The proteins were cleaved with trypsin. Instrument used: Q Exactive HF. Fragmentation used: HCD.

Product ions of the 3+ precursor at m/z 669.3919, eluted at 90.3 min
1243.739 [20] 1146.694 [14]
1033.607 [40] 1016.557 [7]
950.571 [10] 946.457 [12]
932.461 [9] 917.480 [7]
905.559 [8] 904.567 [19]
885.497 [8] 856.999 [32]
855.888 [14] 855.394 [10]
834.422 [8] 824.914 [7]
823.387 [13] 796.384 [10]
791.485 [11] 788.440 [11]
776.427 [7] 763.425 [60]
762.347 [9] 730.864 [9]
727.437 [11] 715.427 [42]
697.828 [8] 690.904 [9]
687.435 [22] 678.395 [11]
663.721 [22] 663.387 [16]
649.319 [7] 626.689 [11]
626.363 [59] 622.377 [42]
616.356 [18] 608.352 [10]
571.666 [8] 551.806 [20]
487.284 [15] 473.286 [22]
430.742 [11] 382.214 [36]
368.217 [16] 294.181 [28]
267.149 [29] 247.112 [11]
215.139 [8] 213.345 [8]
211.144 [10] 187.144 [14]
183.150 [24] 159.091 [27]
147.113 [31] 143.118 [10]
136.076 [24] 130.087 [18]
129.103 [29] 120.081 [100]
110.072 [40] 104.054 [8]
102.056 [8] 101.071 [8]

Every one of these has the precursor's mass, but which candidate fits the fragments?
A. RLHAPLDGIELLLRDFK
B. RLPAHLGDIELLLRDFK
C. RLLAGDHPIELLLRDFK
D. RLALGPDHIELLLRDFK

C = RLLAGDHPIELLLRDFK.

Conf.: 99%
Annotated peaks: {"102.056": "immonium E", "110.072": "immonium H", "120.081": "immonium F", "129.103": "y(1)-H2O+", "130.087": "y(1)-NH3+", "147.113": "y(1)+", "183.150": "internal-PI-CO", "211.144": "internal-PI", "294.181": "y(2)+", "382.214": "b(7)++", "430.742": "b(8)++", "487.284": "b(9)++", "551.806": "b(10)++", "608.352": "b(11)++", "622.377": "y(10)++", "626.363": "b(6)+", "663.387": "p-H2O+++", "663.721": "p-NH3+++", "678.395": "y(5)+", "690.904": "y(11)++", "763.425": "b(7)+", "791.485": "y(6)+", "856.999": "b(15)++", "904.567": "y(7)+", "1033.607": "y(8)+", "1146.694": "y(9)+", "1243.739": "y(10)+"}